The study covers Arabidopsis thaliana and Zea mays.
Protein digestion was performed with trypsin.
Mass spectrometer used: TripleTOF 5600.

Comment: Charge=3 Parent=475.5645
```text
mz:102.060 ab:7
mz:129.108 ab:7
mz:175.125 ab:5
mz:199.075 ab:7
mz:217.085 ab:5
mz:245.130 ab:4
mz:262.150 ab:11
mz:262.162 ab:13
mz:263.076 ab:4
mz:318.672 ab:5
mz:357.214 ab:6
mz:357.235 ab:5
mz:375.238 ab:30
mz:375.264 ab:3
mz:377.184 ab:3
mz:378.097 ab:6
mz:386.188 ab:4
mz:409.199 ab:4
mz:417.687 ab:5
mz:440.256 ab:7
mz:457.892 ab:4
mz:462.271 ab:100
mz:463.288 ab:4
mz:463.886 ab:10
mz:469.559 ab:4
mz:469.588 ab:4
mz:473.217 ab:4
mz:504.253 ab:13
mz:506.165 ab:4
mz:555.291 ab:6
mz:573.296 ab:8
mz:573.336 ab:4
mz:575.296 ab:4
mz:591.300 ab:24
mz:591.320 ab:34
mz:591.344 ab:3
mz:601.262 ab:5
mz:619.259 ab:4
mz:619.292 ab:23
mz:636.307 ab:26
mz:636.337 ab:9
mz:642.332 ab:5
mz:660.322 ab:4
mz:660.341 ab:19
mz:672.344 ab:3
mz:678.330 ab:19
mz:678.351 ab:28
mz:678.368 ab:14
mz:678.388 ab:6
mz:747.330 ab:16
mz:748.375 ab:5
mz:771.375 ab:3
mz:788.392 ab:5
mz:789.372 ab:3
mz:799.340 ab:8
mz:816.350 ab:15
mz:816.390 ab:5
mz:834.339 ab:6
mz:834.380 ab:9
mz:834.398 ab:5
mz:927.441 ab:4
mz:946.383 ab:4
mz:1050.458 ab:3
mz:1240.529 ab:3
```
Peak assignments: 175.125 is y1 +R, 262.150 is y2 +S, 375.238 is y3 +L, 462.271 is y4 +S, 591.300 is y5 +E, 678.351 is y6 +S, 357.214 is b3 +KID, 504.253 is b4 +M[Oxidation], 619.259 is b5 +D, 747.330 is b6 +Q, 834.380 is b7 +S, 417.687 is b7 2+, 1050.458 is b9 +ES, 245.130 is y2-NH3, 357.235 is y3-H2O, 573.296 is y5-H2O, 660.322 is y6-H2O, 788.392 is y7-H2O, 789.372 is y7-NH3, 440.256 is b4-CH4SO, 601.262 is b5-H2O, 816.350 is b7-H2O, 946.383 is b8-NH3, 473.217 is b8-H2O 2+, 469.559 is precursor-H2O 3+, 199.075 is int. SE-H2O, 217.085 is int. SE, 263.076 is int. DM[Oxidation], 378.097 is int. DM[Oxidation]D, 506.165 is int. DM[Oxidation]DQ
Call: KIDM[Oxidation]DQSESLSR
How sure: confident, 99%
Close rivals: n/a
Theoretical neutral mass: 1423.6613 Da
Precursor mass error: +7.3 ppm
Protein's organism: Zea mays
Observed mass: 1423.672 Da
Order not shown by the fragments: K1-D3